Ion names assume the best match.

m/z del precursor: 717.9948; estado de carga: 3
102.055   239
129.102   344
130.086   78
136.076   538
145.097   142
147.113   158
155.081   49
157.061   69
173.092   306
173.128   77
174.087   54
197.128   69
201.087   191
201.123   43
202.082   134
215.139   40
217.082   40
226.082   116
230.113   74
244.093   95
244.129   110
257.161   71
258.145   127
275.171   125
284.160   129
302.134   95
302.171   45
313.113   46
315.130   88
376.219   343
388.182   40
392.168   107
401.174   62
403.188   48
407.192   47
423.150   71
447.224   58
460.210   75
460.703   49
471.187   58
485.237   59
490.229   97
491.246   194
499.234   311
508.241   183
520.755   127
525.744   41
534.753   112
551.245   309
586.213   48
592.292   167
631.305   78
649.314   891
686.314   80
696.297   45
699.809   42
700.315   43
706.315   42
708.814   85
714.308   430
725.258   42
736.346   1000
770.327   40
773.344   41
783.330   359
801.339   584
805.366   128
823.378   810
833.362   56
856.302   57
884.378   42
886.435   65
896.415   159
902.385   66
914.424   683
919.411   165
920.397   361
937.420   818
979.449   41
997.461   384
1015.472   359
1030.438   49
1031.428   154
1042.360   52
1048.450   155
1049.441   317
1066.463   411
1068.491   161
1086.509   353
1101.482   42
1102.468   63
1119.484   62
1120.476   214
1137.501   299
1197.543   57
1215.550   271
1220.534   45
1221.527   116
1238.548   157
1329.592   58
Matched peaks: 147.113 is y1, 275.171 is y2, 376.219 is y3, 491.246 is y4, 592.292 is y5, 649.314 is y6, 736.346 is y7, 823.378 is y8, 937.420 is y9, 1066.463 is y10, 1137.501 is y11, 1238.548 is y12, 244.129 is b2, 388.182 is b4, 551.245 is b5, 714.308 is b6, 801.339 is b7, 401.174 is b7++, 914.424 is b8, 1015.472 is b9, 508.241 is b9++, 1086.509 is b10, 1215.550 is b11, 1329.592 is b12, 708.814 is b13++, 129.102 is y1-H2O, 130.086 is y1-NH3, 257.161 is y2-H2O, 258.145 is y2-NH3, 631.305 is y6-H2O, 805.366 is y8-H2O, 403.188 is y8-H2O++, 919.411 is y9-H2O, 920.397 is y9-NH3, 460.210 is y9-H2O++, 460.703 is y9-NH3++, 1048.450 is y10-H2O, 1049.441 is y10-NH3, 1119.484 is y11-H2O, 1120.476 is y11-NH3, 1220.534 is y12-H2O, 1221.527 is y12-NH3, 696.297 is b6-H2O, 783.330 is b7-H2O, 392.168 is b7-H2O++, 896.415 is b8-H2O, 997.461 is b9-H2O, 499.234 is b9-H2O++, 1068.491 is b10-H2O, 534.753 is b10-H2O++, 1197.543 is b11-H2O, 699.809 is b13-H2O++, 686.314 is a6, 773.344 is a7, 886.435 is a8, 145.097 is int. TA-CO, 155.081 is int. TA-H2O, 173.092 is int. TA, 173.128 is int. SL-CO, 174.087 is int. NS-CO, 197.128 is int. LT-H2O, 201.087 is int. AE, 201.123 is int. SL, 202.082 is int. NS, 215.139 is int. LT, 217.082 is int. TD, 226.082 is int. EN-H2O, 230.113 is int. TQ, 244.093 is int. EN, 284.160 is int. SLT-H2O, 302.134 is int. TAE, 302.171 is int. SLT, 315.130 is int. AEN, 423.150 is int. DSGY, 471.187 is int. SGYY, 102.055 is immonium E, 136.076 is immonium Y, 700.315 is b13-H2O++ 13C
ID: KDSGYYSLTAENSSGTDTQK (very high)
Chemical formula: C89H138N24O38
Monoisotopic mass: 2150.9604 Da
Precursor mass error: +1.0 ppm
Share of listed intensity explained: 92%
Backbone bonds with an ion: 17 of 19
Taxon: Homo sapiens
Residues the ladder does not order: K1-D2, S3-G4

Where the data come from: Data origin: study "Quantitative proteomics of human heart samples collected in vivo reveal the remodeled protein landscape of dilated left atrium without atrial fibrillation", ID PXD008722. Sampled organism(s): Homo sapiens. Sample details: material: right atrium biopsy; clinical group: mitral valve regurgitation; fraction: 7. Protein digestion was performed with trypsin. Instrument and fragmentation method: Q Exactive, HCD.